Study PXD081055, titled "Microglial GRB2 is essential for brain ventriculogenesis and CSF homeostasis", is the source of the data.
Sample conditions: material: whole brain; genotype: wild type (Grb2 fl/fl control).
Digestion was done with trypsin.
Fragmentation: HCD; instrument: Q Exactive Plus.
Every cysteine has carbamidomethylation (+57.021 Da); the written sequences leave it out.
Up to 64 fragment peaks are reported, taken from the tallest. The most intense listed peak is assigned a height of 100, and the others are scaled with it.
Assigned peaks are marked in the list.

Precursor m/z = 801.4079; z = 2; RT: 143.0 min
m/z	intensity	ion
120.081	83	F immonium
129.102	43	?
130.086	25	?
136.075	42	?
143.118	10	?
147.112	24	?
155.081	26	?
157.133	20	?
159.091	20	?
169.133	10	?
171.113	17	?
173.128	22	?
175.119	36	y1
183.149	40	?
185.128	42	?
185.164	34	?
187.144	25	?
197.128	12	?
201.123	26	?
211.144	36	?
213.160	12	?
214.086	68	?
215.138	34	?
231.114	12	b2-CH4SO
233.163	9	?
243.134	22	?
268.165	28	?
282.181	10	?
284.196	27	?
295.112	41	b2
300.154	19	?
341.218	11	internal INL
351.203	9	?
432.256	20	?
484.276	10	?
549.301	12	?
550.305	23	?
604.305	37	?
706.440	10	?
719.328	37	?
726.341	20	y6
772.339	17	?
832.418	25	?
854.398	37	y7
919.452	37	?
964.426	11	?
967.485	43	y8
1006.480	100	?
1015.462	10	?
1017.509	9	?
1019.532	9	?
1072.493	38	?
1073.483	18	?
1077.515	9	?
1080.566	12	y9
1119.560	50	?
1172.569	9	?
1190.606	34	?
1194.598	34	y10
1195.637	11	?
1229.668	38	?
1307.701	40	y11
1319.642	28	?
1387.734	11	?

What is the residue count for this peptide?
13 amino acid residues.

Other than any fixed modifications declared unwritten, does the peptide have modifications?
Yes (oxidation on M2).

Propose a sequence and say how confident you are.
{"FM[Oxidation]INLLQTFSSER": "probable, 90%"}

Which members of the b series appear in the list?
b2.